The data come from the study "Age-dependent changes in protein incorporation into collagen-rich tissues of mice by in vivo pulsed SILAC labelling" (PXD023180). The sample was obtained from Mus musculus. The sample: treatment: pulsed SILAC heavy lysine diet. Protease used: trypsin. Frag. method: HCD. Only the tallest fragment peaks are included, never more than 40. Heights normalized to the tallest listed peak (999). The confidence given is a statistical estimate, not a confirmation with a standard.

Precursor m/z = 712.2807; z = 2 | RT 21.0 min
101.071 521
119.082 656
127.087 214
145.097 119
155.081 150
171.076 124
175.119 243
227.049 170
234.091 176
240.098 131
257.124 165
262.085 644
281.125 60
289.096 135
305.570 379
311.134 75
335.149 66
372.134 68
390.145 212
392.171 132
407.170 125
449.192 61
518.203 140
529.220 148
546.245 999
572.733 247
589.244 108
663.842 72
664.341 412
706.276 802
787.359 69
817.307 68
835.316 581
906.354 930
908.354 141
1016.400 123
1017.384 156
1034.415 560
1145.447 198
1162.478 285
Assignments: 175.119 y1 +R; 335.149 y2 +C(+57.02); 392.171 y3 +G; 449.192 y4 +G; 546.245 y5 +P; 706.276 y6 +C(+57.02); 835.316 y7 +E; 906.354 y8 +A; 1034.415 y9 +Q; 1162.478 y10 +Q; 262.085 b2 +TC(+57.02); 390.145 b3 +Q; 518.203 b4 +Q; 589.244 b5 +A; 529.220 y5-NH3; 817.307 y7-H2O; 1016.400 y9-H2O; 1017.384 y9-NH3; 1145.447 y10-NH3; 572.733 y10-H2O^2; 372.134 b3-H2O; 234.091 a2; 127.087 int(PG-CO); 155.081 int(PG); 257.124 int(QQ); 289.096 int(C(+57.02)Q); 101.071 imm. Q
Proposed peptide: TC(+57.02)QQAEC(+57.02)PGGC(+57.02)R (prob. 0.99)
Mods: carbamidomethylation on C2, carbamidomethylation on C7 and carbamidomethylation on C11
Chemical formula: C52H86N20O21S3
Intensity explained: 76%
Bond coverage: 10 of 11
Protein: Wnt inhibitory factor 1 (Wif1, Q9WUA1)
Location: 176-187
Order taken from the database: T1-C2